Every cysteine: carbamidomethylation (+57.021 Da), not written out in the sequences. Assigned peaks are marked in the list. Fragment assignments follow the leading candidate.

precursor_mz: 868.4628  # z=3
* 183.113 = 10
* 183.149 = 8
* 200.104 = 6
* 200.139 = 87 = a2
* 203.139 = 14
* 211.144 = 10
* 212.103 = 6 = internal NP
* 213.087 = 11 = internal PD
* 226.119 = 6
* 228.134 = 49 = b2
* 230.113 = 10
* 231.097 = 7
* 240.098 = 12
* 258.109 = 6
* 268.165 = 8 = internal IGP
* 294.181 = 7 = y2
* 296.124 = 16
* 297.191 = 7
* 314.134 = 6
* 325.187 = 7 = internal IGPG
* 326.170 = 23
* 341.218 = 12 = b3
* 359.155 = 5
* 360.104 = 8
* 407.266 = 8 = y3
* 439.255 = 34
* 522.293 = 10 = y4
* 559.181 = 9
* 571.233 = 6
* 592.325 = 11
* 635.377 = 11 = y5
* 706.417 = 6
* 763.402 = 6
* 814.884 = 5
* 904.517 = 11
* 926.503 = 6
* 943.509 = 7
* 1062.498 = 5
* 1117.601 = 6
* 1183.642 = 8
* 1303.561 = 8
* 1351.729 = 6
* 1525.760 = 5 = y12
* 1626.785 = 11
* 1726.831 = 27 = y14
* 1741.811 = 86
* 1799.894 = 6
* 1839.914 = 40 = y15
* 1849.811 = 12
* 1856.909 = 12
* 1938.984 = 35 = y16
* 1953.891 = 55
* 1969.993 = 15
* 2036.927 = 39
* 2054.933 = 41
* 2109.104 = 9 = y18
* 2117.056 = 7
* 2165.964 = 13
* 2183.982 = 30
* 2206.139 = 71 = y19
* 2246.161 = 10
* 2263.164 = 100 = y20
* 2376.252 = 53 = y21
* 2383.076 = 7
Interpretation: NIIGPGLVLSNPDRPCHQIDLFK, probability 0.99
Modifications: only the fixed ones
Chemical formula: C116H187N33O33S
Calculated monoisotopic mass: 2602.3690 Da
Backbone bonds with an ion: 12 of 22
Neutral mass: 2602.367 Da
Cleavage: one end was not made by the enzyme

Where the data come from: The sample material stems from Mus musculus. Conditions of this sample: strain: NOD; material: pancreatic islets. The peptides come from proteins digested with trypsin. Measured on timsTOF. Multiply charged fragments may be listed at their singly charged m/z, since the data were charge-deconvoluted.